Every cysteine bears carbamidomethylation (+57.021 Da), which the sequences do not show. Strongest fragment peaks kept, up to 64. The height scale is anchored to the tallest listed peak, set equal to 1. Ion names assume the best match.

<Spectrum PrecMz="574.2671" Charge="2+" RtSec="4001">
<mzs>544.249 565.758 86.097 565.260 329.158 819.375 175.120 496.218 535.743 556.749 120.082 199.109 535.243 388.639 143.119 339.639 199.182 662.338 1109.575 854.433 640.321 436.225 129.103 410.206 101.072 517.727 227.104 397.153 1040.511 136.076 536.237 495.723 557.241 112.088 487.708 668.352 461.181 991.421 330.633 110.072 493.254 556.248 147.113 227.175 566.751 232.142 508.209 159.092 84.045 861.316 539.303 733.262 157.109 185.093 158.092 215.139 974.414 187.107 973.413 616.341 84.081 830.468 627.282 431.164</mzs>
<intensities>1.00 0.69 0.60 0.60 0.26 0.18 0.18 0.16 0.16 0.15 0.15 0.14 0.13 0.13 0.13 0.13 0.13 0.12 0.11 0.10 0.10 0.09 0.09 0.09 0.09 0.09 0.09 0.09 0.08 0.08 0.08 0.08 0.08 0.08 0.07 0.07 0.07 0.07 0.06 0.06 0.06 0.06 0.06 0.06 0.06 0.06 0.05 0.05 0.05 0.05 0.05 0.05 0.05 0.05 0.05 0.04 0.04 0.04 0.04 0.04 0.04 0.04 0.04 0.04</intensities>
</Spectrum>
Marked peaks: y1 175.120 | y2 232.142 | y4 493.254 | y5 640.321 | y6++ 397.153 | y7++ 461.181 | y8++ 517.727 | b2 227.175 | b4 508.209 | b8 973.413 | y1-H2O 157.109 | y1-NH3 158.092 | y3-NH3 329.158 | y6-NH3++ 388.639 | a2 199.182 | parent-H2O++ 565.260 | parent-NH3++ 565.758 | Q-NH3 immonium 84.045 | L/I immonium 86.097 | Q immonium 101.072 | R-NH3 immonium 112.088 | F immonium 120.082 | b8 M+1 974.414
Suggested sequence: LLQDFFNGR and a calcium ion in place of two protons (+37.947 Da), position not fixed by the fragments, strong
Species: Homo sapiens
Neutral mass: 1146.520 Da

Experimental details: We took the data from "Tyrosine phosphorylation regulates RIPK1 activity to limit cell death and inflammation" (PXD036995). The sample analysed here came from Homo sapiens. Proteolytic enzyme: trypsin. Recorded with HCD fragmentation (instrument: Orbitrap Fusion).